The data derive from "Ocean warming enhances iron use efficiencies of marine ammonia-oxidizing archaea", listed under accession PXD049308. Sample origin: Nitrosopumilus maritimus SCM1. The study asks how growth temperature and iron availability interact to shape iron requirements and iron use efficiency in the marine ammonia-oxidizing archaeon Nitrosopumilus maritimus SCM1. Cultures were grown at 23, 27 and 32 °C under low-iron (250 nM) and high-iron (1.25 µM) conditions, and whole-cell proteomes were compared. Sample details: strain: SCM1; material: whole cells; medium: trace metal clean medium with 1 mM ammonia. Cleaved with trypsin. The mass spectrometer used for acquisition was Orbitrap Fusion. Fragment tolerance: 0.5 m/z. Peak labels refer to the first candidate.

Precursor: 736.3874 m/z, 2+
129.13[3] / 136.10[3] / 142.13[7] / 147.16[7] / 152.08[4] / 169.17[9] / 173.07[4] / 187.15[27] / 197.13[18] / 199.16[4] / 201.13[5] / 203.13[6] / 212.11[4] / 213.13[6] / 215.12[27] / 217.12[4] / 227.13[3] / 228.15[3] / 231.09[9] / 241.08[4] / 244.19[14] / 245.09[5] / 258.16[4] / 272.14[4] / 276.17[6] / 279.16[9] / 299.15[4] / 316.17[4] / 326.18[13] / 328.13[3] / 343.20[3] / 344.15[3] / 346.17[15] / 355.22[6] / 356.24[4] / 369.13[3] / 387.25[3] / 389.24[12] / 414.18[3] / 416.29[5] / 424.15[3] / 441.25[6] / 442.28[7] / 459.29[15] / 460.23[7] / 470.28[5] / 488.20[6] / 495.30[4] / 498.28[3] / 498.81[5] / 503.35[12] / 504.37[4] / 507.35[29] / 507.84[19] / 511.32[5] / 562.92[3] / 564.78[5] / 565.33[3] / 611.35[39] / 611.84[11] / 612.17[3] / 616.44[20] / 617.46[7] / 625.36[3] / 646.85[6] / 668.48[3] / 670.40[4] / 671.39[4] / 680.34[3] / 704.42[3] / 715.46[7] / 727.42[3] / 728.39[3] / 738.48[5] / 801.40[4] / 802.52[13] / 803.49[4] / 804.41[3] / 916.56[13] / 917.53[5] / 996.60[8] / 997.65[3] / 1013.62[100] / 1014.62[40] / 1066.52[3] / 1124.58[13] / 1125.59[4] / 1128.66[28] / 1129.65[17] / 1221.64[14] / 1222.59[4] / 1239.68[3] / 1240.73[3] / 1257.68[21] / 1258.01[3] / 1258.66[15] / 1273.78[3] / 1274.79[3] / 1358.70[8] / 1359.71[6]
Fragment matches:
- 147.16: y1
- 276.17: y2
- 389.24: y3
- 503.35: y4
- 616.44: y5
- 715.46: y6
- 802.52: y7
- 916.56: y8
- 1013.62: y9
- 507.35: y9(2+)
- 1128.66: y10
- 1257.68: y11
- 1358.70: y12
- 215.12: b2
- 459.29: b4
- 670.40: b6
- 129.13: y1-H2O
- 258.16: y2-H2O
- 996.60: y9-NH3
- 1239.68: y11-H2O
- 1240.73: y11-NH3
- 197.13: b2-H2O
- 326.18: b3-H2O
- 441.25: b4-H2O
- 1066.52: b10-NH3
- 187.15: a2
- 316.17: a3
- 504.37: y4+i
- 617.46: y5+i
- 803.49: y7+i
- 917.53: y8+i
- 997.65: y9-NH3+i
- 1014.62: y9+i
- 1129.65: y10+i
- 1359.71: y12+i
First choice: LTEDPNSVLNLEK
Estimated confidence: 99%
Modifications: none
Error: +2.5 ppm
Explained intensity: 56%
Bonds covered: 12 of 12
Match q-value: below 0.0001
From protein: Histidine--tRNA ligase (Nmar_0236, A9A304)
Position in protein: 414-426